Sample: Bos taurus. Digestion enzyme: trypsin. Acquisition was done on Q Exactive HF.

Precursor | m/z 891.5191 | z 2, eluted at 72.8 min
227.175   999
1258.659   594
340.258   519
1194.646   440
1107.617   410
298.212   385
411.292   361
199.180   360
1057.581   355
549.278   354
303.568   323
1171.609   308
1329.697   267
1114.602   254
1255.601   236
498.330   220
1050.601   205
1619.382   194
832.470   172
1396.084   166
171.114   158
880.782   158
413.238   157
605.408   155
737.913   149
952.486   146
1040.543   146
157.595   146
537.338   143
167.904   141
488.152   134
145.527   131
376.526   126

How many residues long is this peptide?
The peptide is 17 residues long.

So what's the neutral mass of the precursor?
Taking the proton mass 1.00728 off the m/z and then multiplying by 2 gives 1781.024 Da.

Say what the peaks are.
a2 199.180
b2 227.175
int ILA 298.212
b3 340.258
y4 549.278
y7 832.470
y9-NH3 1040.543
y10-CH4SO 1050.601
y9 1057.581
y10 1114.602
y11 1171.609
y12 1258.659
y13 1329.697

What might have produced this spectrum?
LIILASGGPQALVNIM(ox)R
Estimated probability: 99%

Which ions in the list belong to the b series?
b2 and b3.

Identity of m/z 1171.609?
m/z 1171.609, ion y11, the last 11 residues (GGPQALVNIMR), charge 1+.

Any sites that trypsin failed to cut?
The peptide contains none.

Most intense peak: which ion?
Ion: b2. m/z: 227.175. Corresponds to the first 2 residues (LI), charge 1+.